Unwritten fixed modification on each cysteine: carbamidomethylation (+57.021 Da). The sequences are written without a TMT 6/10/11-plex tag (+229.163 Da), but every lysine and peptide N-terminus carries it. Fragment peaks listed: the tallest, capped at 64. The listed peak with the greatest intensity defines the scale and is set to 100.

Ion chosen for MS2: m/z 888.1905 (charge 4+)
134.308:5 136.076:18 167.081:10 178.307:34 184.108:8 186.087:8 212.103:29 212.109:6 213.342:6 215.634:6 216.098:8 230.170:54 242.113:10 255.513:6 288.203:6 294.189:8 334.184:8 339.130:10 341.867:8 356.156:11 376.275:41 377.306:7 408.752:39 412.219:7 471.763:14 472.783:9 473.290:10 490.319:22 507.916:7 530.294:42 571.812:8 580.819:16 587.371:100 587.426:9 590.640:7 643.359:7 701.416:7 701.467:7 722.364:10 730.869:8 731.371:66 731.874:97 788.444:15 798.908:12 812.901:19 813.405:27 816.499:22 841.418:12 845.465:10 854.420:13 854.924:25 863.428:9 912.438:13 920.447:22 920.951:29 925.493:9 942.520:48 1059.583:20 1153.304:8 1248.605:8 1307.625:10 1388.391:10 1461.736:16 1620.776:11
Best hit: KNDQDTWDYTNPNLSGQGDPGSNPNK
Probability: 99%
Modified residues: only the fixed ones; Molecular formula: C143[13C]12H236N39[15N]3O53; Monoisotopic mass: 3548.7377 Da; Precursor mass error: -1.3 ppm; Matched intensity: 81%; Backbone bonds with an ion: 17 of 25; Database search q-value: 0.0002; From protein: Heterogeneous nuclear ribonucleoprotein L (Hnrnpl, Q8R081); Protein positions: 274-299; Protein's organism: Mus musculus
Interpreted peaks:
134.308 5 ?
136.076 18 imm Y
167.081 10 ?
178.307 34 ?
184.108 8 int NP-CO
186.087 8 int GQ
212.103 29 int NP
212.109 6 ?
213.342 6 ?
215.634 6 ?
216.098 8 int TN
230.170 54 whole tag
242.113 10 int PGS
255.513 6 ?
288.203 6 ?
294.189 8 y3++
334.184 8 ?
339.130 10 ?
341.867 8 ?
356.156 11 int PGSN
376.275 41 y1
377.306 7 ?
408.752 39 b3++
412.219 7 int PNLS
471.763 14 y7++
472.783 9 b4++
473.290 10 y2-NH3
490.319 22 y2
507.916 7 ?
530.294 42 b5++
571.812 8 b6-H2O++
580.819 16 b6++
587.371 100 y3
587.426 9 b1
590.640 7 ?
643.359 7 ?
701.416 7 y4
701.467 7 b2
722.364 10 b8-H2O++
730.869 8 ?
731.371 66 b8++
731.874 97 b8++ 13C
788.444 15 y5
798.908 12 ?
812.901 19 b9++
813.405 27 b9++ 13C
816.499 22 b3
841.418 12 ?
845.465 10 y6
854.420 13 b10-H2O++
854.924 25 b10-H2O++ 13C
863.428 9 b10++
912.438 13 ?
920.447 22 b11++
920.951 29 b11++ 13C
925.493 9 y7-NH3
942.520 48 y7
1059.583 20 b5
1153.304 8 ?
1248.605 8 ?
1307.625 10 ?
1388.391 10 ?
1461.736 16 b8
1620.776 11 ?

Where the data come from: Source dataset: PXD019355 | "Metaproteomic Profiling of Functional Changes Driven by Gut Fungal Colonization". The biological material was derived from Mus musculus. The sample: material: jejunal tissue. Digestion protease: trypsin. Instrument used: Orbitrap Fusion Lumos. Fragmentation used: HCD.